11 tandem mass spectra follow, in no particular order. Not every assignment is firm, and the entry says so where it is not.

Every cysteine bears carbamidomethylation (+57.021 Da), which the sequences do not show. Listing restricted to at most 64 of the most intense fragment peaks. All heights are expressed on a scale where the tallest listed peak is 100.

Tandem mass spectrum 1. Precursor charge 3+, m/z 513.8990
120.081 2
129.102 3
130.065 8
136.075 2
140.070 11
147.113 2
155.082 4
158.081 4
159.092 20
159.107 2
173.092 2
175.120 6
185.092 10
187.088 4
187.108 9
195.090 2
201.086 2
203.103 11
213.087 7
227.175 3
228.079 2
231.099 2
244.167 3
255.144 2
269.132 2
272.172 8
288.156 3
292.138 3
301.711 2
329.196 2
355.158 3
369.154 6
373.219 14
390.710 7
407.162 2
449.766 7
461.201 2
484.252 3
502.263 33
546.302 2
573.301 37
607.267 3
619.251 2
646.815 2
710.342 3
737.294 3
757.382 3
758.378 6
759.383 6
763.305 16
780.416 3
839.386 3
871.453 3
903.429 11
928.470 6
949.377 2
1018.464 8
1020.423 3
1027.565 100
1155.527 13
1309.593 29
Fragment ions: 175.120 -> y1 +R | 272.172 -> y2 +P | 373.219 -> y3 +T | 502.263 -> y4 +E | 573.301 -> y5 +A | 759.383 -> y6 +W | 903.429 -> y8 +SG | 1018.464 -> y9 +N[+0.9840] | 1155.527 -> y10 +H | 1309.593 -> y12 +PG | 231.099 -> b2 +ET | 255.144 -> y2-NH3 | 484.252 -> y4-H2O | 213.087 -> b2-H2O | 619.251 -> b6-H2O | 763.305 -> b8-H2O | 949.377 -> b9-H2O | 1020.423 -> b10-H2O | 203.103 -> a2 | 155.082 -> PG internal | 173.092 -> AE-CO internal | 201.086 -> AE internal | 159.092 -> imm. W
Top candidate: ETPGHN[+0.9840]SGWAETPR (99%)
Mods: deamidation on N6 | Chemical formula: C65H94N20O24

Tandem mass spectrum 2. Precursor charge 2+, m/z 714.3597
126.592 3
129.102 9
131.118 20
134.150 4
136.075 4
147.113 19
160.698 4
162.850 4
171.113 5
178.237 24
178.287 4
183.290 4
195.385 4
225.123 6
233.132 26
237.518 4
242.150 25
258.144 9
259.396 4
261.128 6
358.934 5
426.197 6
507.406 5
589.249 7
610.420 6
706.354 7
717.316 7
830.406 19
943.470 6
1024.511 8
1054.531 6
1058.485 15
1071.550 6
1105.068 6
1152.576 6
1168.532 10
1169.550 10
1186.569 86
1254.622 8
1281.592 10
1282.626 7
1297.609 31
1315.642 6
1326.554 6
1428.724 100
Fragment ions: 147.113 -> y1 +K | 426.197 -> y3 +QE[+21.9819] | 589.249 -> y4 +Y | 717.316 -> y5 +Q | 830.406 -> y6 +L | 943.470 -> y7 +L | 1071.550 -> y8 +Q | 1186.569 -> y9 +D | 242.150 -> b2 +LQ | 1281.592 -> b10 | 129.102 -> y1-H2O | 1054.531 -> y8-NH3 | 1169.550 -> y9-NH3 | 1297.609 -> y10-NH3 | 225.123 -> b2-NH3 | 136.075 -> imm. Y
Top candidate: LQDQLLQYQEK, carrying a sodium ion in place of a proton (+21.982 Da) at an undetermined site (90%)

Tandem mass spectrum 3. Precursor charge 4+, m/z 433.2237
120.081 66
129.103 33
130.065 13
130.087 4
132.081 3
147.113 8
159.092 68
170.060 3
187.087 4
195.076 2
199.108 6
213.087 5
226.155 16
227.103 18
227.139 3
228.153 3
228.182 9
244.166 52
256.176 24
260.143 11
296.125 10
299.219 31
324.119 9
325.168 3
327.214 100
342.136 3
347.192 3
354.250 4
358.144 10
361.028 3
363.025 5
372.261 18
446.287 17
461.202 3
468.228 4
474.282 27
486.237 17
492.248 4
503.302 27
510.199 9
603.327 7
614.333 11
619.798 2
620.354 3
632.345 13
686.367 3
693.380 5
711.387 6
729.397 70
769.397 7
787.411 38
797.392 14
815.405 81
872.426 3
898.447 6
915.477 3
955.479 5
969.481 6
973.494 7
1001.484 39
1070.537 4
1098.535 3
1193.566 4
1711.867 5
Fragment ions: 147.113 -> y1 +K | 244.166 -> y2 +P | 372.261 -> y3 +K | 503.302 -> y4 +M | 632.345 -> y5 +E | 729.397 -> y6 +P | 915.477 -> y7 +W | 256.176 -> b2 +RV | 327.214 -> b3 +A | 474.282 -> b4 +F | 603.327 -> b5 +E | 686.367 -> b6 +T[-18.0106] | 815.405 -> b7 +E | 1001.484 -> b8 +W | 1098.535 -> b9 +P | 129.103 -> y1-H2O | 130.087 -> y1-NH3 | 226.155 -> y2-H2O | 227.139 -> y2-NH3 | 354.250 -> y3-H2O | 614.333 -> y5-H2O | 711.387 -> y6-H2O | 898.447 -> y7-NH3 | 619.798 -> y10-H2O 2+ | 120.081 -> b2-NH3 2+ | 797.392 -> b7-H2O | 228.182 -> a2 | 299.219 -> a3 | 446.287 -> a4 | 787.411 -> a7 | 973.494 -> a8 | 1070.537 -> a9 | 195.076 -> ET[-18.0106]-H2O internal | 199.108 -> PE-CO internal | 213.087 -> ET[-18.0106] internal | 227.103 -> PE internal | 260.143 -> MK internal | 358.144 -> PEM internal | 486.237 -> PEMK internal | 159.092 -> imm. W
Top candidate: RVAFET[-18.0106]EWPEMKPK (60%) or RVAFETE[-18.0106]WPEMKPK (25%)
The fragments leave the site open.

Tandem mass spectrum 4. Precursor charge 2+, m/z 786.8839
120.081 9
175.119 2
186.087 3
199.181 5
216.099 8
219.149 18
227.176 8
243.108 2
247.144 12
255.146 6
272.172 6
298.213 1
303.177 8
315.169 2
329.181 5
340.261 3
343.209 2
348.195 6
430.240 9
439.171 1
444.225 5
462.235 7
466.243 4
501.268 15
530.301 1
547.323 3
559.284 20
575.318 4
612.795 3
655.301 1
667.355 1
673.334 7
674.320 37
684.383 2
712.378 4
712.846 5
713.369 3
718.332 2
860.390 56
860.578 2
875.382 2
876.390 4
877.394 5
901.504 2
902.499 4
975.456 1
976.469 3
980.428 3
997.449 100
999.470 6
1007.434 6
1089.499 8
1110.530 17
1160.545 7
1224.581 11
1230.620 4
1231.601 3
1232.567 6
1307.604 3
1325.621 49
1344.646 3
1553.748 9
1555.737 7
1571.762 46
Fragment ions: 175.119 -> y1 +R | 272.172 -> y2 +P | 343.209 -> y3 +A | 430.240 -> y4 +S | 559.284 -> y5 +E | 860.390 -> y7 +WD | 997.449 -> y8 +H | 1110.530 -> y9 +I | 1224.581 -> y10 +N | 612.795 -> y10 2+ | 1325.621 -> y11 +T | 712.846 -> y12 2+ +V | 247.144 -> b2 +FV | 348.195 -> b3 +T | 462.235 -> b4 +N | 575.318 -> b5 +I | 712.378 -> b6 +H | 255.146 -> y2-NH3 | 980.428 -> y8-NH3 | 1307.604 -> y11-H2O | 444.225 -> b4-H2O | 219.149 -> a2 | 547.323 -> a5 | 684.383 -> a6 | 1571.762 -> precursor | 216.099 -> TN internal | 315.169 -> VTN internal | 329.181 -> TNI internal | 439.171 -> HWD internal | 466.243 -> TNIH internal | 120.081 -> imm. F
Top candidate: FVTNIHWDESAPR with an M+1 precursor (99%)
Mods: none | Chemical formula: C71H102N20O21

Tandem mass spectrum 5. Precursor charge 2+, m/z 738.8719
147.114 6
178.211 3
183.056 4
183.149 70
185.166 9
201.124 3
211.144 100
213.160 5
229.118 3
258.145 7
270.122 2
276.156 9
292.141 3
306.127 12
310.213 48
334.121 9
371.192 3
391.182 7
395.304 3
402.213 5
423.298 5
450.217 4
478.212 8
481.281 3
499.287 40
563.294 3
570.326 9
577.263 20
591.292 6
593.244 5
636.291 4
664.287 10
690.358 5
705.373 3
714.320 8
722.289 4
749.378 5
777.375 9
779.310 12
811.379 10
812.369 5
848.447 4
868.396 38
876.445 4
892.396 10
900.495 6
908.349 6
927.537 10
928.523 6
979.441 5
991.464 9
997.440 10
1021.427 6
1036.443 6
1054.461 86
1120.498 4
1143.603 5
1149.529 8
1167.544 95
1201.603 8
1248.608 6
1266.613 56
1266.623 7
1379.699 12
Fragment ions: 147.114 -> y1 +K | 276.156 -> y2 +E | 391.182 -> y3 +D | 577.263 -> y4 +W | 714.320 -> y5 +H | 811.379 -> y6 +P | 868.396 -> y7 +G | 997.440 -> y8 +E | 1054.461 -> y9 +G | 1167.544 -> y10 +L | 1266.613 -> y11 +V | 1379.699 -> y12 +L | 690.358 -> y12 2+ | 211.144 -> b2 +PL | 310.213 -> b3 +V | 423.298 -> b4 +L | 900.495 -> b9 | 1201.603 -> b11 +WD | 258.145 -> y2-H2O | 1036.443 -> y9-H2O | 1149.529 -> y10-H2O | 1248.608 -> y11-H2O | 183.149 -> a2 | 395.304 -> a4 | 185.166 -> LV-CO internal | 213.160 -> LV internal | 292.141 -> GPH internal
Top candidate: PLVLGEGPHWDEK (90%)
Mods: none | Chemical formula: C68H101N17O20

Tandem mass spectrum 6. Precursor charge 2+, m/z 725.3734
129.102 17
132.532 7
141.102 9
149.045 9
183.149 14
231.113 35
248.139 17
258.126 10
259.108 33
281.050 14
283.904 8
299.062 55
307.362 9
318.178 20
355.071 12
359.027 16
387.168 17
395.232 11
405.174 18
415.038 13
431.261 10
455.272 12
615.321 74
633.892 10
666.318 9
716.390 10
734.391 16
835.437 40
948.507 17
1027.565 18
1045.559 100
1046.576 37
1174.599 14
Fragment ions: 318.178 -> y3 +GNK | 431.261 -> y4 +L | 734.391 -> y6 +TW[+15.9949] | 835.437 -> y7 +T | 948.507 -> y8 +L | 1045.559 -> y9 +P | 1174.599 -> y10 +E | 405.174 -> b3 +QFE | 615.321 -> b5 +PL | 129.102 -> y1-H2O | 1027.565 -> y9-H2O | 258.126 -> b2-H2O | 259.108 -> b2-NH3 | 387.168 -> b3-H2O | 248.139 -> a2
Top candidate: QFEPLTTW[+15.9949]LGNK (75%)

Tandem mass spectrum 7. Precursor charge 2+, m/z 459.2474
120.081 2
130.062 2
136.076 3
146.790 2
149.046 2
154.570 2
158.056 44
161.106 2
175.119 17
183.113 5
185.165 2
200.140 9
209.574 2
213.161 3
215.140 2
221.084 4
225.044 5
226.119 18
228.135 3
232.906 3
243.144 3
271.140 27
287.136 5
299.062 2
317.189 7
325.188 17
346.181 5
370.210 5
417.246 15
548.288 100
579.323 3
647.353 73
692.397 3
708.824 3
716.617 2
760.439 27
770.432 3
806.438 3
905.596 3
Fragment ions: 175.119 -> y1 +R | 417.246 -> y3 +LE | 548.288 -> y4 +M | 647.353 -> y5 +V | 760.439 -> y6 +L | 158.056 -> b1 +[+43.0058]-N | 271.140 -> b2 +L | 370.210 -> b3 +V | 287.136 -> y2-NH3 | 130.062 -> a1 | 243.144 -> a2 | 185.165 -> LV-CO internal | 213.161 -> LV internal
Top candidate: [+43.0058]-NLVMLER (90%)
Mods: carbamylation on the N-terminus | Chemical formula: C38H68N12O12S

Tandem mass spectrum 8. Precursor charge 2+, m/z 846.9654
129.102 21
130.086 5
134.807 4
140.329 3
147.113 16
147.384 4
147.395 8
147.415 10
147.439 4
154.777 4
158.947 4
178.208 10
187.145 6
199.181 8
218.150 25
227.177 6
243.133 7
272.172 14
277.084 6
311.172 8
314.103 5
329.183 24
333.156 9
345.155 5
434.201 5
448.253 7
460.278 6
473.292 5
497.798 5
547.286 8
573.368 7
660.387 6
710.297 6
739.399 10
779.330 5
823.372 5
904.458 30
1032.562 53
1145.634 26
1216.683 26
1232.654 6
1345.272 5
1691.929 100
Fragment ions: 147.113 -> y1 +K | 218.150 -> y2 +A | 460.278 -> y4 +LE | 573.368 -> y5 +L | 660.387 -> y6 +S | 904.458 -> y8 +DE | 1032.562 -> y9 +K | 1145.634 -> y10 +I | 1216.683 -> y11 +A | 739.399 -> y13 2+ +NF | 329.183 -> b3 +LTN | 547.286 -> b5 +FA | 1232.654 -> b11 | 129.102 -> y1-H2O | 130.086 -> y1-NH3 | 311.172 -> b3-H2O | 187.145 -> a2 | 1691.929 -> precursor | 199.181 -> LL-CO internal | 227.177 -> LL internal | 243.133 -> LE internal | 333.156 -> NFA internal | 434.201 -> TNFA internal
Top candidate: LTNFAIKDESLLEAK with an M+1 precursor (99%)
Mods: none | Chemical formula: C76H126N18O25

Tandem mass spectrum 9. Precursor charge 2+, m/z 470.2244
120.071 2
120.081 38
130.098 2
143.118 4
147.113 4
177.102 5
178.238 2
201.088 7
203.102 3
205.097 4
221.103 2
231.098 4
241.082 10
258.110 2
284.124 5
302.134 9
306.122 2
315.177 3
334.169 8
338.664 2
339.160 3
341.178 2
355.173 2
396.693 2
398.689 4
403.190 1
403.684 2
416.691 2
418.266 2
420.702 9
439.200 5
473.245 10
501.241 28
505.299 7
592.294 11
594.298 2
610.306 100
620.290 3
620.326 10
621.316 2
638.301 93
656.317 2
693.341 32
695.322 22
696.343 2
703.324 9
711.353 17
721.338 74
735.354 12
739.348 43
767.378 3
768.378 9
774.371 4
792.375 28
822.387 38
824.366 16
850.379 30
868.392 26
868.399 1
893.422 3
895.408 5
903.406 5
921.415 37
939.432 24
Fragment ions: 147.113 -> y1 +K | 418.266 -> y4 +SAI | 505.299 -> y5 +S | 620.326 -> y6 +N[+0.9840] | 735.354 -> y7 +D | 792.375 -> y8 +G | 396.693 -> y8 2+ | 205.097 -> b2 +FG | 774.371 -> y8-H2O | 177.102 -> a2 | 120.081 -> imm. F
Top candidate: FGDN[+0.9840]SSAIK (90%)
Mods: deamidation on N4 | Chemical formula: C40H62N10O16

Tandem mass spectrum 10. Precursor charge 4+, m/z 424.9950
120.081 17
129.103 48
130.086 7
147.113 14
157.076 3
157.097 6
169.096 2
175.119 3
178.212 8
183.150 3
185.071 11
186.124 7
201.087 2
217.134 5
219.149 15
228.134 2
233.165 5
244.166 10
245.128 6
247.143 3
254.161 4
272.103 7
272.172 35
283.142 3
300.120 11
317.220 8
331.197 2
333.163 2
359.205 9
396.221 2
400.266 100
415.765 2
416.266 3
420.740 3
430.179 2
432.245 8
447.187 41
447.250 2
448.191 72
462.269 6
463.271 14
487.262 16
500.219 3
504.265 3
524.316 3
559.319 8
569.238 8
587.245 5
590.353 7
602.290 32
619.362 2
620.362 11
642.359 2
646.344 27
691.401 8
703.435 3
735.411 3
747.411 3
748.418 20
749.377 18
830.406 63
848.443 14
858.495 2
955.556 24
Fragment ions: 147.113 -> y1 +K | 317.220 -> y3 +GL | 432.245 -> y4 +N[+0.9840] | 858.495 -> y8 | 955.556 -> y9 +P | 735.411 -> y14 2+ | 129.103 -> y1-H2O | 130.086 -> y1-NH3 | 504.265 -> b10-NH3 2+ | 420.740 -> precursor-NH3 4+
Top candidate: KVAEEGKPANLKN[+0.9840]GLK (65%)

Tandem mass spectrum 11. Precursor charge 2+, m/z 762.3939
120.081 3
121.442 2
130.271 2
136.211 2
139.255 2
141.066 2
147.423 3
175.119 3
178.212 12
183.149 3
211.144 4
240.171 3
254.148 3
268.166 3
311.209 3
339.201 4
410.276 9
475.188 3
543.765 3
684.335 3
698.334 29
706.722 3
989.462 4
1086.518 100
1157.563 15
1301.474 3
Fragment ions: 175.119 -> y1 +R | 989.462 -> y9 | 1086.518 -> y10 +P | 543.765 -> y10 2+ | 1157.563 -> y11 +A | 254.148 -> b3 +VGP | 183.149 -> PL-CO internal | 211.144 -> PL internal | 268.166 -> GPL internal | 339.201 -> GPLA internal
Top candidate: VGPLAPN[+0.9840]SALNNAER (30%) or VGPLAPNSALNN[+0.9840]AER (30%) or VGPLAPNSALN[+0.9840]NAER (25%)
The fragments leave the site open.

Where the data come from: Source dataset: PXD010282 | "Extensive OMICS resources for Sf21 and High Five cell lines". The study covers Spodoptera frugiperda and Trichoplusia ni. Peptides were generated by digestion with trypsin. Fragments with a clear isotope pattern were recalculated as singly charged ions.